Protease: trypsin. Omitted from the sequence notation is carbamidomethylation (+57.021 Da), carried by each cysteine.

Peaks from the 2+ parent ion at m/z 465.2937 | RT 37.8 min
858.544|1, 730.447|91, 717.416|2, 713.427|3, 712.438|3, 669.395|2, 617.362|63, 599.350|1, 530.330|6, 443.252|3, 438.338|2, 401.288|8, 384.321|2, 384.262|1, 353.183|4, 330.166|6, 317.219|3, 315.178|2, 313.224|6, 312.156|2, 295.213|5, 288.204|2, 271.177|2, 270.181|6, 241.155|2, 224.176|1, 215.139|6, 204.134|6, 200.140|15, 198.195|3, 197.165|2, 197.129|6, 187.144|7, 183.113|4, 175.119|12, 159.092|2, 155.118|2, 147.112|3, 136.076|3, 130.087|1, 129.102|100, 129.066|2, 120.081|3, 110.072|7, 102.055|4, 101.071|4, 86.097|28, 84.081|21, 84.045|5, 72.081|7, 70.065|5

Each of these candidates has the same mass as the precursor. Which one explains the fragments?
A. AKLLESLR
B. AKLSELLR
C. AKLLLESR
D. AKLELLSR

B, that is, AKLSELLR.

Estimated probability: 99%
Annotated peaks:
730.447 y6
617.362 y5
86.097 Imm-L/I
84.081 Imm-K-NH3
200.140 b2
175.119 y1
401.288 y3
530.330 y4
313.224 b3
330.166 int(LSE)
84.045 Imm-E-H2O
295.213 b3-H2O
102.055 Imm-E
183.113 b2-NH3
712.438 y6-H2O
443.252 int(LSEL)
713.427 y6-NH3
288.204 y2
312.156 int(LSE-H2O)
271.177 y2-NH3
384.262 y3-NH3
858.544 y7
599.350 y5-H2O